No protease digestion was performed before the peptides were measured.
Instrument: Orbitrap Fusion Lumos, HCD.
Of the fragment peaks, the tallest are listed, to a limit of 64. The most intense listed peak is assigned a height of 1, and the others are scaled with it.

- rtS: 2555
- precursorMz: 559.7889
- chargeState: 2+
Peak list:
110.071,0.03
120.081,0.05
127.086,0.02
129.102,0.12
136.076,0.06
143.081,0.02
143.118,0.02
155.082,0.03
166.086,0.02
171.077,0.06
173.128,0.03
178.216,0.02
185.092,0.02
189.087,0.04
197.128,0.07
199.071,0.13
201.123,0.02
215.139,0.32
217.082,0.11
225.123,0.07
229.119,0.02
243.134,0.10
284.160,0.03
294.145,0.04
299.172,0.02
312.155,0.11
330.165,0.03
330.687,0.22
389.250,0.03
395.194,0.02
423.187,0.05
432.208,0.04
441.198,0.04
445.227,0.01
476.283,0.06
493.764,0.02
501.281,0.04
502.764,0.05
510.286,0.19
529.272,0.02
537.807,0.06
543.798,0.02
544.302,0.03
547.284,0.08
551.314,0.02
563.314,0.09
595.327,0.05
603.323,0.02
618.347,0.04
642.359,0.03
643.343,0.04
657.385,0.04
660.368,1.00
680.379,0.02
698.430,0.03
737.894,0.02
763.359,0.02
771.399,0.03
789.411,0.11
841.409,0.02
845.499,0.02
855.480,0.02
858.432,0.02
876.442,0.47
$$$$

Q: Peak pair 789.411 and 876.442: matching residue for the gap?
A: Gap of 87.031 observed, consistent with residue mass 87.032 for serine (S).

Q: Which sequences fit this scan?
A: ELSEPSSTRI (prob. 99%)

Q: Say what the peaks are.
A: 171.077 = ST-H2O internal, 173.128 = LS-CO internal, 185.092 = PS internal, 189.087 = ST internal, 199.071 = SE-H2O internal, 201.123 = LS internal, 215.139 = a2, 217.082 = SE internal, 225.123 = b2-H2O, 243.134 = b2, 312.155 = b3-H2O, 330.165 = b3, 330.687 = y6++, 389.250 = y3, 441.198 = b4-H2O, 476.283 = y4, 529.272 = PSSTR internal, 563.314 = y5, 642.359 = y6-H2O, 643.343 = y6-NH3, 660.368 = y6, 771.399 = y7-H2O, 789.411 = y7, 858.432 = y8-H2O, 876.442 = y8

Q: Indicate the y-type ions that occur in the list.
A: y3, y4, y5, y6, y7 and y8.

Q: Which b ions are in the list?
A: b2 and b3.

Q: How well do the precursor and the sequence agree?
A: Taking 559.7880 as the calculated m/z, the error equals +1.5 ppm.

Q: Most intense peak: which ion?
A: The peak at m/z 660.368 belongs to y6, i.e. the last 6 residues (PSSTRI), charge 1+.